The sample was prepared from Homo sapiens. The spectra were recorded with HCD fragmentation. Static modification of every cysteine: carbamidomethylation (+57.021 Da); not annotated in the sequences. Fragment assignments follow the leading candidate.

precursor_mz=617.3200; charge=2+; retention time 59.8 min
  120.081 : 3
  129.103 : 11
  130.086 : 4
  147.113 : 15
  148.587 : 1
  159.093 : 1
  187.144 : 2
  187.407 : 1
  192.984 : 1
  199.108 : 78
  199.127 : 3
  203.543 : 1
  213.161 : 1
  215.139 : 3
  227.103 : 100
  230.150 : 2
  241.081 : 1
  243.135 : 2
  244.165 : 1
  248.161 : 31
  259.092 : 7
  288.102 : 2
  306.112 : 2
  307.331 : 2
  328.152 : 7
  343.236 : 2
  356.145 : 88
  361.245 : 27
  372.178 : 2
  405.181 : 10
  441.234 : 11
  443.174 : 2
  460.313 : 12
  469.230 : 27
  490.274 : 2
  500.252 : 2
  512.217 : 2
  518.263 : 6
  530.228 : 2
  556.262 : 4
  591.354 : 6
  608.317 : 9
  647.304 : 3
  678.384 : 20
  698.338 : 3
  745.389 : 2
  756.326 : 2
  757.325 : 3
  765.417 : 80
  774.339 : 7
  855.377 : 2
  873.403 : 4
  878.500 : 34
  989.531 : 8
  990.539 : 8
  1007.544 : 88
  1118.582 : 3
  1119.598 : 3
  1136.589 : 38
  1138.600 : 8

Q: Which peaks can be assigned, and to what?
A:
y1 +K: 147.11
y2 +T: 248.16
y3 +L: 361.25
y4 +V: 460.31
y5 +M: 591.35
y6 +S: 678.38
y7 +S: 765.42
y8 +I: 878.50
y9 +E: 1007.54
y10 +E: 1136.59
b2 +PE: 227.10
b3 +E: 356.15
b4 +I: 469.23
b5 +S: 556.26
b7 +SM: 774.34
b8 +V: 873.40
y1-H2O: 129.10
y1-NH3: 130.09
y2-H2O: 230.15
y3-H2O: 343.24
y9-H2O: 989.53
y10-H2O: 1118.58
b7-H2O: 756.33
a2: 199.11
a3: 328.15
a4: 441.23
precursor-H2O^2: 608.32
int(LT-CO): 187.14
int(VL): 213.16
int(LT): 215.14
int(EE-H2O): 241.08
int(EI): 243.14
int(EE): 259.09
int(SSM-H2O): 288.10
int(SSM): 306.11
int(EEI): 372.18
int(SSMV): 405.18
y9-H2O M+1: 990.54

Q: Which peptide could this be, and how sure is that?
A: PEEISSMVLTK 99%